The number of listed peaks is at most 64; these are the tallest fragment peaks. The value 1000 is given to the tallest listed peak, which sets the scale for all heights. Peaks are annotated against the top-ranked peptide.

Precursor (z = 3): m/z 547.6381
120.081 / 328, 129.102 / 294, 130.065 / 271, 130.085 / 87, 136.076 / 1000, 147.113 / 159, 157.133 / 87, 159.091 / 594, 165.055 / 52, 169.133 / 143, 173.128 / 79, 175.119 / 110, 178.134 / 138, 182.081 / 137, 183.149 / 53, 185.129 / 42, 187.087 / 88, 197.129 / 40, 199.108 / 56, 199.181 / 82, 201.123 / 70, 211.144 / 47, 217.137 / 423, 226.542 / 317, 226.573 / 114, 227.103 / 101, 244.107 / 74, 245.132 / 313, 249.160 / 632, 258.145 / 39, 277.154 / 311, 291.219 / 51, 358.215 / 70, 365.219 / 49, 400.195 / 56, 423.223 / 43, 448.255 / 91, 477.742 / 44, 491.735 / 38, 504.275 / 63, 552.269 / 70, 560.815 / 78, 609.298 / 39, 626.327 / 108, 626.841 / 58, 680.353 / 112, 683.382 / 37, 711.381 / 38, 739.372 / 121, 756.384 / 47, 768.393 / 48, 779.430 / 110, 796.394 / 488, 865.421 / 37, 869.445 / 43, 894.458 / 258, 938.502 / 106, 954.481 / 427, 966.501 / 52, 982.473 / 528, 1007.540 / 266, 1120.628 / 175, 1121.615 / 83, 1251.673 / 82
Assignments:
120.081: F immonium
129.102: y1-H2O
130.085: y1-NH3
136.076: Y immonium
147.113: y1
249.160: a2
258.145: y2-H2O
277.154: b2
358.215: internal-IML
423.223: y3
504.275: y8²⁺
552.269: y4
560.815: y9²⁺
626.327: y10²⁺
680.353: y5
683.382: b11²⁺
779.430: y6
894.458: y7
1007.540: y8
1120.628: y9
1251.673: y10
Sequence: LYIMLLDVKEFEK (confident)
Modified residues: none; Calculated mass: 1639.8895 Da; Precursor error: +1.8 ppm; Backbone bonds with an ion: 11 of 12; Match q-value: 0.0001; Source protein: Diguanylate cyclase (GGDEF) domain-containing protein (Ferpe_1667, H9UDY2); Location: 236-248; Taxon: Fervidobacterium pennivorans; Residues whose order the peaks leave open: L1-Y2

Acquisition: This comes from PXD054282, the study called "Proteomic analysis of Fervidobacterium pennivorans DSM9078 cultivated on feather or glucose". Species sampled: Fervidobacterium pennivorans DSM 9078. Sample conditions: strain: DSM 9078; genome: CP003260. For digestion, trypsin was used. Recorded on Orbitrap Exploris 480.